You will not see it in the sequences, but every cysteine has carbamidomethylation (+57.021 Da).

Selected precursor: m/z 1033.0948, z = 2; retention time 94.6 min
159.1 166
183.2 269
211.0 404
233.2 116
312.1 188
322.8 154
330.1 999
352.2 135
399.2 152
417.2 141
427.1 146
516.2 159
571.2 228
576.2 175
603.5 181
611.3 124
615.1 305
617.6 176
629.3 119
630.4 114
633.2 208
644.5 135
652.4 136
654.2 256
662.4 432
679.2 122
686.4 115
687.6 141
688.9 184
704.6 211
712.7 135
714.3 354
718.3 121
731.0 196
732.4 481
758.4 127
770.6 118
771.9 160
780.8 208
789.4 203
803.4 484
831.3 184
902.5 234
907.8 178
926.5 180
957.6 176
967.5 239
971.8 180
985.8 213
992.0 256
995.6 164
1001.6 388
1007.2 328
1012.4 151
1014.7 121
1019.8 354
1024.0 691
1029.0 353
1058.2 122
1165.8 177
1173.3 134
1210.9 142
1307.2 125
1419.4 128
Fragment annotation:
  233.2 y2
  312.1 y3-H2O
  330.1 y3
  571.2 b5
  662.4 b13^2
  926.5 b8
  995.6 a9
  1024.0 p-H2O^2
  1165.8 b11
Best match: WLGTLAQRPAASAVLSLPLT
Estimated confidence: very strong, 98%
Mods: none; Matched intensity: 22%; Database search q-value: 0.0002; Observed mass: 2064.175 Da

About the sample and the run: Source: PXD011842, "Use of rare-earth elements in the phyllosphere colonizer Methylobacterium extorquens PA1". The biological source of the sample is Methylorubrum extorquens PA1. Enzymatic digestion was performed using trypsin. Note that the data were acquired on Orbitrap Fusion with HCD fragmentation. Fragments were measured at unit resolution, so match them within 0.5 m/z.